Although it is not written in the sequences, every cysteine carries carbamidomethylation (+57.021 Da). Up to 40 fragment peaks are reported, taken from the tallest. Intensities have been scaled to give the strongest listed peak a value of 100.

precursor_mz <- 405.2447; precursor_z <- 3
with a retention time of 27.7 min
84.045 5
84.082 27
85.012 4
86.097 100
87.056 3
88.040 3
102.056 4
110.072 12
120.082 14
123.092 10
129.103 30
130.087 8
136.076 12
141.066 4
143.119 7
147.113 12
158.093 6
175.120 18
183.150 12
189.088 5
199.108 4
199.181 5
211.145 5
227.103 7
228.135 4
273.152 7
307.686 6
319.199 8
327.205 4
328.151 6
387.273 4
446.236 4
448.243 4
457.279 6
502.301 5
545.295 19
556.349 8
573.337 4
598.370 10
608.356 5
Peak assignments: 147.11 y1, 319.20 y3, 448.24 y4, 545.30 y5, 273.15 y5^2, 457.28 b5, 556.35 b6, 129.10 y1-18, 130.09 y1-17, 183.15 internal LP-28, 199.11 internal PE-28, 211.15 internal LP, 227.10 internal PE, 228.14 internal GGI, 327.21 internal GGIV, 328.15 internal PET, 84.05 imm E-18, 84.08 imm K-17, 86.10 imm L/I, 102.06 imm E
First choice: TKGGIVLPETAK
Confidence: firm, 99%
PTMs: none; Precursor mass error: +3.7 ppm; Intensity explained: 67%; Bond coverage: 6 of 11; From protein: Co-chaperonin GroES (groES, Q1PY42); Location: 22-33; Protein's organism: Kuenenia stuttgartiensis; Neutral mass: 1212.712 Da

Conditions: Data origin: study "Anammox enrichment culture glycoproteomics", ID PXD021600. Species in the dataset: Candidatus Kuenenia stuttgartensis and Candidatus Brocadia sapporoensis. Cleavage enzyme: trypsin. Mass spectrometer: Q Exactive. Fragmentation method: HCD.